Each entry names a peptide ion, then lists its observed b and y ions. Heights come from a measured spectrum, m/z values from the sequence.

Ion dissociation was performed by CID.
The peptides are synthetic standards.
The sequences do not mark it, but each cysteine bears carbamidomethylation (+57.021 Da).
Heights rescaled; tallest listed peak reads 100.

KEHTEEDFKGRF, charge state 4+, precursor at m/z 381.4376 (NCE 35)
166.086 1 y1
166.089 1 b4³⁺
169.773 1 y4³⁺
190.108 1 y3²⁺
198.106 1 b3²⁺
248.629 1 b4²⁺
252.117 1 b6³⁺
254.156 3 y4²⁺
258.145 1 b2
290.459 1 b7³⁺
300.152 1 y7³⁺
313.151 1 b5²⁺
322.187 1 y2
327.690 100 y5²⁺
339.482 1 b8³⁺
343.166 1 y8³⁺
376.849 1 y9³⁺
379.209 1 y3
382.180 1 b9³⁺
385.203 1 y6²⁺
395.204 2 b3
401.188 1 b10³⁺
422.535 1 y10³⁺
435.185 42 b7²⁺
449.725 2 y7²⁺
453.221 5 b11³⁺
465.549 3 y11³⁺
496.251 1 b4
507.304 1 y4
508.720 2 b8²⁺
514.246 2 y8²⁺
564.770 2 y9²⁺
572.767 1 b9²⁺
601.278 1 b10²⁺
625.294 1 b5
633.299 1 y10²⁺
654.372 1 y5
679.328 1 b11²⁺
697.820 1 y11²⁺
754.337 1 b6
869.364 1 b7

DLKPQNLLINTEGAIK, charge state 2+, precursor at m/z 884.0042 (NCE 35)
260.197 1 y2
331.234 1 y3
357.213 2 b3
388.255 5 y4
423.240 1 y8²⁺
454.266 1 b4
461.771 1 b8²⁺
517.298 1 y5
518.313 1 b9²⁺
536.324 1 y10²⁺
575.335 1 b10²⁺
582.325 2 b5
593.346 1 y11²⁺
618.346 4 y6
625.859 1 b11²⁺
657.375 1 y12²⁺
690.380 1 b12²⁺
696.367 2 b6
705.901 33 y13²⁺
718.891 1 b13²⁺
732.389 17 y7
754.409 1 b14²⁺
769.949 38 y14²⁺
809.452 6 b7
810.951 2 b15²⁺
826.491 74 y15²⁺
845.473 16 y8
922.536 4 b8
958.557 19 y9
1035.620 7 b9
1071.641 7 y10
1149.663 2 b10
1185.684 10 y11
1250.710 1 b11
1313.742 2 y12
1379.753 4 b12
1410.795 100 y13
1436.774 1 b13
1507.812 3 b14
1538.890 1 y14
1620.896 3 b15
1651.974 1 y15

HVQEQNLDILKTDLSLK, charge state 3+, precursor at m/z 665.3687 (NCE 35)
237.135 19 b2
260.197 3 y2
288.174 3 y5²⁺
347.229 11 y3
365.193 4 b3
368.672 3 b6²⁺
402.745 2 y7²⁺
425.214 5 b7²⁺
459.287 9 y8²⁺
460.313 32 y4
482.728 5 b8²⁺
494.236 7 b4
515.829 15 y9²⁺
539.270 3 b9²⁺
573.342 5 y10²⁺
575.340 7 y5
595.812 1 b10²⁺
622.294 6 b5
629.884 3 y11²⁺
659.859 7 b11²⁺
676.388 26 y6
686.906 4 y12²⁺
710.383 2 b12²⁺
736.337 10 b6
750.935 3 y13²⁺
767.897 44 b13²⁺
804.483 29 y7
815.457 28 y14²⁺
824.439 2 b14²⁺
849.421 5 b7
867.955 5 b15²⁺
879.486 100 y15²⁺
917.567 18 y8
924.497 7 b16²⁺
929.020 34 y16²⁺
964.448 43 b8
1030.651 9 y9
1077.532 21 b9
1145.678 12 y10
1190.616 18 b10
1258.762 2 y11
1318.711 1 b11
1500.863 1 y13

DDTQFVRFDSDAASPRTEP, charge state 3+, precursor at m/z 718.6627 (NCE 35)
231.061 1 b2
245.113 1 y2
300.161 1 y5²⁺
332.109 1 b3
343.677 1 y6²⁺
346.161 1 y3
379.196 1 y7²⁺
414.714 1 y8²⁺
460.167 1 b4
472.228 1 y9²⁺
502.262 1 y4
505.241 1 b8²⁺
515.744 2 y10²⁺
562.754 4 b9²⁺
573.257 1 y11²⁺
599.315 38 y5
606.270 5 b10²⁺
607.236 4 b5
646.791 4 y12²⁺
663.784 15 b11²⁺
686.347 47 y6
699.302 49 b12²⁺
706.304 14 b6
724.842 1 y13²⁺
734.821 32 b13²⁺
757.384 33 y7
774.376 8 y14²⁺
778.337 46 b14²⁺
826.863 1 b15²⁺
828.421 6 y8
847.910 9 y15²⁺
862.405 5 b7
904.914 2 b16²⁺
911.940 5 y16²⁺
943.448 3 y9
955.437 4 b17²⁺
962.463 3 y17²⁺
1009.474 2 b8
1019.959 100 b18²⁺
1019.977 100 y18²⁺
1030.480 2 y10
1124.501 2 b9
1145.507 1 y11
1211.533 1 b10
1292.575 1 y12
1326.560 2 b11
1397.597 1 b12
1468.634 1 b13
1555.666 1 b14

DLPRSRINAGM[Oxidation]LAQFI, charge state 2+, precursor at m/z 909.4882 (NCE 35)
279.170 1 y2
326.171 1 b3
407.229 1 y3
476.770 1 b8²⁺
478.266 1 y4
482.272 1 b4
512.288 1 b9²⁺
540.799 1 b10²⁺
569.304 1 b5
591.350 1 y5
614.317 1 b11²⁺
625.340 1 y11²⁺
668.856 1 y12²⁺
670.859 1 b12²⁺
706.377 2 b13²⁺
725.405 1 b6
746.906 2 y13²⁺
770.407 3 b14²⁺
795.407 10 y7
795.433 10 y14²⁺
838.489 1 b7
843.941 10 b15²⁺
851.975 100 y15²⁺
866.444 1 y8
952.532 1 b8
980.487 1 y9
1023.569 1 b9
1080.591 1 b10
1093.571 1 y10
1227.626 1 b11
1249.672 1 y11
1336.704 1 y12
1340.710 1 b12
1411.747 1 b13
1492.805 1 y13
1539.806 1 b14
1589.858 1 y14
1686.874 1 b15

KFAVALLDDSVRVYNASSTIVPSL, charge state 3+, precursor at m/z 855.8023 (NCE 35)
259.160 1 b5²⁺
276.171 1 b2
316.187 11 y3
347.208 1 b3
372.244 1 b7²⁺
415.255 2 y4
446.276 1 b4
487.271 1 b9²⁺
528.339 1 y5
580.322 1 b11²⁺
629.387 1 y6
630.397 1 b6
658.372 2 b12²⁺
703.886 1 y13²⁺
716.419 2 y7
743.481 3 b7
753.420 2 y14²⁺
789.438 8 b14²⁺
803.451 1 y8
846.459 3 b15²⁺
874.488 1 y9
881.978 1 b16²⁺
925.494 2 b17²⁺
968.505 1 y18²⁺
969.010 1 b18²⁺
973.535 1 b9
988.531 1 y10
1019.534 2 b19²⁺
1060.565 1 y20²⁺
1060.567 1 b10
1076.076 18 b20²⁺
1125.610 100 b21²⁺
1145.618 1 y22²⁺
1151.594 1 y11
1159.636 1 b11
1174.136 1 b22²⁺
1217.652 1 b23²⁺
1250.663 1 y12
1315.737 1 b12
1406.764 1 y13
1414.805 1 b13
1577.869 1 b14
1691.911 1 b15

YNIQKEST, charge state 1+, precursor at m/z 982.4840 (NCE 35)
278.114 5 b2
336.140 1 y3
391.198 11 b3
464.235 25 y4
519.256 21 b4
592.294 8 y5
647.351 18 b5
705.378 11 y6
776.394 100 b6
819.421 2 y7
863.426 63 b7

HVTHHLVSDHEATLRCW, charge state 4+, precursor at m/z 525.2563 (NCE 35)
159.085 1 b4³⁺
205.097 5 y1
237.135 17 b2
238.124 4 b4²⁺
242.466 1 b6³⁺
275.489 2 b7³⁺
304.500 1 b8³⁺
317.660 3 y4²⁺
338.182 4 b3
358.171 1 y8³⁺
365.128 8 y2
368.184 5 y5²⁺
403.703 2 y6²⁺
425.524 1 y10³⁺
458.547 6 y11³⁺
468.224 1 y7²⁺
475.241 39 b4
496.242 2 y12³⁺
513.759 20 b9²⁺
521.229 1 y3
536.753 22 y8²⁺
578.633 12 b15³⁺
587.614 5 y14³⁺
594.267 5 y9²⁺
612.300 13 b5
631.976 13 b16³⁺
634.313 30 y4
637.783 14 y10²⁺
646.810 5 b11²⁺
682.329 5 b12²⁺
687.317 100 y11²⁺
725.384 4 b6
732.853 2 b13²⁺
735.361 90 y5
743.859 81 y12²⁺
789.395 4 b14²⁺
806.398 76 y6
812.388 13 y13²⁺
824.453 3 b7
867.445 1 b15²⁺
880.918 1 y14²⁺
911.485 1 b8
935.440 16 y7
1026.512 7 b9
1072.499 1 y8
1187.526 1 y9
1274.558 1 y10
1373.627 1 y11

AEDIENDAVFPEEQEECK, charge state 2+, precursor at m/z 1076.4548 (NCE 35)
307.143 1 y2
316.114 1 b3
429.198 1 b4
436.186 1 y3
565.229 2 y4
598.250 1 y9²⁺
672.284 1 b6
693.287 2 y5
787.310 3 b7
822.330 4 y6
858.348 4 b8
862.359 1 y14²⁺
918.901 2 y15²⁺
951.372 3 y7
957.416 27 b9
976.415 1 y16²⁺
1048.425 85 y8
1104.484 23 b10
1195.494 100 y9
1294.562 12 y10
1330.580 2 b12
1459.622 2 b13
1480.626 4 y12
1587.681 2 b14
1594.669 4 y13
1716.724 1 b15
1845.766 2 b16

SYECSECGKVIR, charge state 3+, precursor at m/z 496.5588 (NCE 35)
175.119 1 y1
251.103 14 b2
258.187 1 y4²⁺
286.698 1 y5²⁺
288.203 1 y2
366.713 2 y6²⁺
380.145 4 b3
387.271 1 y3
431.234 3 y7²⁺
474.750 10 y8²⁺
515.366 1 y4
540.176 1 b4
551.202 1 b9²⁺
554.766 27 y9²⁺
572.388 1 y5
600.737 1 b10²⁺
619.287 100 y10²⁺
627.208 1 b5
700.818 2 y11²⁺
732.419 1 y6
756.250 1 b6
916.281 1 b7
948.493 1 y8
1101.398 1 b9